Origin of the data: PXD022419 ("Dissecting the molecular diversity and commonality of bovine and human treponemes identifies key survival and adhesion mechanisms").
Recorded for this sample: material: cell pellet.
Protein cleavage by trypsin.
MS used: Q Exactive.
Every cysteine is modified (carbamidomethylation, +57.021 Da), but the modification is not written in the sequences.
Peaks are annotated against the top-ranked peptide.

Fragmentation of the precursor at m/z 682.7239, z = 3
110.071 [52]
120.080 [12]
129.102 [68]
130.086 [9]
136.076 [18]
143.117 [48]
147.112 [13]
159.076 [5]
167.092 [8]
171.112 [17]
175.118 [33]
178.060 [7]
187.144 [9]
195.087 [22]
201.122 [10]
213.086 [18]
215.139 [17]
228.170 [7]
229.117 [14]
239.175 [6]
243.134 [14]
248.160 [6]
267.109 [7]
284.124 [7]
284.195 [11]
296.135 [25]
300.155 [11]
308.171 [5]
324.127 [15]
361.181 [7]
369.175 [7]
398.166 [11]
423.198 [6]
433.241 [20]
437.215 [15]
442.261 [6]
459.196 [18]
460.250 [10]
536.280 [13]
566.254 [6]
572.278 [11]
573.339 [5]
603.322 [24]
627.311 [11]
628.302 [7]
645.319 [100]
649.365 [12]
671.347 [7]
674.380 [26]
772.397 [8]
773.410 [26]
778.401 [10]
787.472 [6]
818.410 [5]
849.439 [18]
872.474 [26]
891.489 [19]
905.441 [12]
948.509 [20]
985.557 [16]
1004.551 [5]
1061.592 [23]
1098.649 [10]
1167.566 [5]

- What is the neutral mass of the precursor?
  Result 2045.150 Da; calc: (m/z − 1.00728) × 3.

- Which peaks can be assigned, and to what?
  147.112 -> y1, 248.160 -> y2, 433.241 -> y4, 645.319 -> y6, 773.410 -> y7, 872.474 -> y8, 985.557 -> y9, 1098.649 -> y10, 171.112 -> b2, 284.195 -> b3, 849.439 -> b8, 948.509 -> b9, 1061.592 -> b10, 129.102 -> y1-H2O, 130.086 -> y1-NH3, 627.311 -> y6-H2O, 628.302 -> y6-NH3, 891.489 -> b17-NH3++, 143.117 -> a2, 167.092 -> int GH-CO, 195.087 -> int GH, 201.122 -> int EV-CO, 213.086 -> int PD, 215.139 -> int IE-CO, 228.170 -> int VK, 229.117 -> int EV, 243.134 -> int IE, 267.109 -> int HE, 284.124 -> int PDA, 300.155 -> int ELG, 308.171 -> int LGH, 324.127 -> int GHE, 398.166 -> int PDAN, 423.198 -> int GHEV, 110.071 -> immonium H

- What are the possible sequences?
  GLIELGHEVLIVKPDANTK (confidence 99%)

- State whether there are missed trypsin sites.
  None were missed.